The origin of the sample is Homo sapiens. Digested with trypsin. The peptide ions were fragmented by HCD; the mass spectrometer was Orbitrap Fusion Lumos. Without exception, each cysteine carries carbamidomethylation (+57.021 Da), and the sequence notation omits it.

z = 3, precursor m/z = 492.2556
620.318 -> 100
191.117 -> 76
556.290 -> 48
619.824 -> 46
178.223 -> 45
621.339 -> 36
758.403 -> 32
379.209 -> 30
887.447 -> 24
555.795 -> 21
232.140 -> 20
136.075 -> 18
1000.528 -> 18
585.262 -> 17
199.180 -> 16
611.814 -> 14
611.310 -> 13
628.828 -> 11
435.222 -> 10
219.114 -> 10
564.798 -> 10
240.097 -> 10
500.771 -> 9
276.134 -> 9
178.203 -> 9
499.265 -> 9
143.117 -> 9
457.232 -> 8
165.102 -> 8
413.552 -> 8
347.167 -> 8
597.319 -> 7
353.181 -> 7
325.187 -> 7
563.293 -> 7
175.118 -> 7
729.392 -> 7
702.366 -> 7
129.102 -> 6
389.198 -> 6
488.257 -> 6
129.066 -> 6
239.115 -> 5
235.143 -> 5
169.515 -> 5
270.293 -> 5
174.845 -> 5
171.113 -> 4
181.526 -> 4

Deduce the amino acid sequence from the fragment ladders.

The precursor, m/z 492.2556 with charge state 3+, has neutral mass 1473.745 Da.

y series from the C-terminal end, starting value H2O + H+ (19.018):
y1 175.118: +156.100 = R
y2 232.140: +57.022 = G
y3 379.209: +147.069 = F
y ion 621.339: +242.130 = a gap (could be E + L/I, or K + N, in either order)
y ion 758.403: +137.064 = H
y ion 887.447: +129.044 = E
y ion 1000.528: +113.081 = L/I
From the final y ion to the whole peptide (MH+): 474.22 = an unread stretch

b ions read from the N-terminal end; the starting point is a proton (1.007):
b2 219.114: +218.107 = a gap (could be A + F, in either order)
b3 347.167: +128.053 = Q

From b 347.167, y 1000.528 and the neutral mass: 128.06 = Q

These singly charged ions give only part of the sequence: [218.107 Da]QQLEH[242.130 Da]FGR. Any L could be I.

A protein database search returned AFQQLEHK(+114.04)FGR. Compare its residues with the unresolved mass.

- AF: calculated 218.106, observed 218.107
- K(+114.04): calculated 242.138, observed 242.130
Calculated mass 1473.748 Da; observed 1473.745 Da.

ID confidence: confident, 99%
Peak annotations:
| m/z | ion |
|---|---|
| 175.118 | y1 |
| 232.140 | y2 |
| 379.209 | y3 |
| 621.339 | y4 |
| 758.403 | y5 |
| 887.447 | y6 |
| 1000.528 | y7 |
| 500.771 | y7^2 |
| 564.798 | y8^2 |
| 628.828 | y9^2 |
| 702.366 | y10^2 |
| 219.114 | b2 |
| 347.167 | b3 |
| 435.222 | y6-H2O^2 |
| 555.795 | y8-H2O^2 |
| 556.290 | y8-NH3^2 |
| 619.824 | y9-H2O^2 |
| 620.318 | y9-NH3^2 |
| 191.117 | a2 |
| 276.134 | internal FQ |